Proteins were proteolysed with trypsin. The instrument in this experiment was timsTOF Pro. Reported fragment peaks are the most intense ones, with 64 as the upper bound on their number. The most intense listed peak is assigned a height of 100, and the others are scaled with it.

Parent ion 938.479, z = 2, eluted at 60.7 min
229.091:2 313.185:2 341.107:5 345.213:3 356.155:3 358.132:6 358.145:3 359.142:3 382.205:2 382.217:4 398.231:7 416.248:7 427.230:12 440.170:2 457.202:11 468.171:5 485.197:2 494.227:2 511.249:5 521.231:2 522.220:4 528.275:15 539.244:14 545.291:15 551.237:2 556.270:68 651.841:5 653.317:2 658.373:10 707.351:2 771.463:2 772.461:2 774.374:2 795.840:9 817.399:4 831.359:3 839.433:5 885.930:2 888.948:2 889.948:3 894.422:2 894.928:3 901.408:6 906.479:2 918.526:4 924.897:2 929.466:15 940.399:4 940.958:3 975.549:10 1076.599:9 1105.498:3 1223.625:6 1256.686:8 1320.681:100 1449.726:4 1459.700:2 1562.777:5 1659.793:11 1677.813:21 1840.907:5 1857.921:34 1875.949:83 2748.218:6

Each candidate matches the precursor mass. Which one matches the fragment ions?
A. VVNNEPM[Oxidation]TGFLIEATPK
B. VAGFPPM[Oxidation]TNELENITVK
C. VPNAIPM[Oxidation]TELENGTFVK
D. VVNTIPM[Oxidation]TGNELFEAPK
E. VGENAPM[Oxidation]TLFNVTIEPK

A.

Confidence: near certain
Identified fragments:
1320.681 y12
1875.949 prec
556.270 b5
1677.813 y15
528.275 a5
929.466 prec-H2O++
545.291 y5
539.244 b5-NH3
427.230 b4
1659.793 y15-H2O
457.202 int. VNNE
658.373 y6
975.549 y9
1076.599 y10
1256.686 y12-CH4SO
416.248 y4
1223.625 y11
358.132 int. NNE
901.408 b8
651.841 y12-H2O++
918.526 y8
1449.726 y13
1105.498 b10
345.213 y3
906.479 prec-CH4SO++
888.948 y16++
653.317 b6
313.185 b3
229.091 int. NN
771.463 y7